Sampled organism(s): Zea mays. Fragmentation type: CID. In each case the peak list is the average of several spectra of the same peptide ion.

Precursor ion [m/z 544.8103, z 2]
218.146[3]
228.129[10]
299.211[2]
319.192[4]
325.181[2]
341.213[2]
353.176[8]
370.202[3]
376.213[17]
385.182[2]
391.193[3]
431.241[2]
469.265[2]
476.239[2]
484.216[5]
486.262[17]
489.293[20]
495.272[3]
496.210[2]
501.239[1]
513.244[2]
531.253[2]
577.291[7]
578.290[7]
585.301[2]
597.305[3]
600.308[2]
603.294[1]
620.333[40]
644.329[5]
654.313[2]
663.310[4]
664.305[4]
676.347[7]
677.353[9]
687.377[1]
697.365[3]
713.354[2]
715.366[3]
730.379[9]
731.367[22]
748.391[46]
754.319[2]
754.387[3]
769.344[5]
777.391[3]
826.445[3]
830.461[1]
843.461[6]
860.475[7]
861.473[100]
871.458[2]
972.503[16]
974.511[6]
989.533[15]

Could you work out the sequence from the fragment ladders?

The precursor at m/z 544.8103 with charge 2+ has a neutral mass of 1087.606 Da.

y series, C-terminal end first, starting from the mass of water plus a proton (19.018):
y2 218.146: +199.128 = a gap consistent with A + K
y3 319.192: +101.046 = T
y4 376.213: +57.021 = G
y5 489.293: +113.080 = L/I
y6 620.333: +131.040 = M
y7 748.391: +128.058 = Q
y8 861.473: +113.082 = L/I
y9 989.533: +128.060 = Q
Difference between MH+ and the last y ion: 99.08 = V

With a proton (1.007) as the starting point, the b ladder from the N-terminus reads:
b2 228.129: +227.122 = a gap consistent with A + R, or L/I + N, or Q + V
b3 341.213: +113.084 = L/I
b4 469.265: +128.052 = Q
b5 600.308: +131.043 = M
b? 871.458: +271.150 = an unassigned stretch
Last b -> MH+ - H2O (whole peptide): 199.14 = a gap consistent with A + K

Reading, N- to C-terminus: VQLQMLGT[199.128 Da] (unresolved stretches are given as masses). Any L could be I.

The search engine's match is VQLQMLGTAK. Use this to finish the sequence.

199.128 = AK (calculated 199.132)
The whole peptide comes to 1087.606 Da, against 1087.606 measured.

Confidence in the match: firm
Annotation:
mz,ion
218.146,y2
228.129,b2
319.192,y3
341.213,b3
370.202,int QLQ
376.213,y4
431.241,y8²⁺
469.265,b4
486.262,y9-H2O²⁺
489.293,y5
495.272,y9²⁺
501.239,int QLQM
600.308,b5
620.333,y6
730.379,y7-H2O
731.367,y7-NH3
748.391,y7
843.461,y8-H2O
861.473,y8
871.458,b8
972.503,y9-NH3
989.533,y9